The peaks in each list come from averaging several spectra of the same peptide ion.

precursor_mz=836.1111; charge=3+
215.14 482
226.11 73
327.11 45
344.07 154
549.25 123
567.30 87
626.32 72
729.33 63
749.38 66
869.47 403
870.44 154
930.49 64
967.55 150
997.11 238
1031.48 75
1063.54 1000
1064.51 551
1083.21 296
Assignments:
  869.47 y8
  1063.54 y10
  997.11 y19 2+
  1083.21 y21 2+
  226.11 b2-NH3
  567.30 b6-H2O
  215.14 a2
  870.44 y8 M+1
  1064.51 y10 M+1
Peptide candidates: {"ELVATALANGEFNLPPPPAKEEAK": 0.60, "none of these": 0.40}

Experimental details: The analysed material came from Zea mays. MS/MS fragmentation: HCD. Fragment tolerance: 0.5 m/z.